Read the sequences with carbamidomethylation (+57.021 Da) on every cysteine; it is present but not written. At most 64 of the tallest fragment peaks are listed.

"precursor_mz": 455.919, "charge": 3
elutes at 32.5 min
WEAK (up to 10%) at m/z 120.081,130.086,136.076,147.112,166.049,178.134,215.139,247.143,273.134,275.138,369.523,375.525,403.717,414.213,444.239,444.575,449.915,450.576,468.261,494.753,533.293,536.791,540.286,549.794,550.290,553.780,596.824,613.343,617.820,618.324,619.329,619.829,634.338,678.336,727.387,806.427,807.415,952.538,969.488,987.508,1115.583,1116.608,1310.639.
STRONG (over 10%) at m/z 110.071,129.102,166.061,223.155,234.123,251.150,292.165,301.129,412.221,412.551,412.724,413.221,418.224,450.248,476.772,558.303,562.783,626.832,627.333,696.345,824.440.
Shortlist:
* LHYKPNRYFK (99%)
Modified residues: none
Elemental formula: C66H96N18O14
Protein match: Zinc finger protein 414 (ZNF414, Q96IQ9)
Protein's organism: Homo sapiens
Interpreted peaks: y9+++ (418.224); y6+ (824.440); y1-H2O+ (129.102); b2+ (251.150); y8++ (558.303); H immonium (110.071); y9++ isotope (627.333); y9++ (626.832); a2+ (223.155); int YK (292.165); int HY (301.129); y6++ (412.724); y7++ (476.772); y6-NH3+ (807.415); int HY-CO (273.134); Y immonium (136.076); y1-NH3+ (130.086); y7+ (952.538); y1+ (147.112); b3+ (414.213); p-H2O+++ (449.915); y5+ (727.387); y9-NH3++ (618.324); y7-NH3++ (468.261); b8++ (536.791); int PNRYF (678.336); F immonium (120.081); y4+ (613.343); y8-NH3++ (549.794)

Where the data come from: The sample was obtained from Homo sapiens. The protein sample was treated with trypsin for digestion. Ions fragmented via HCD.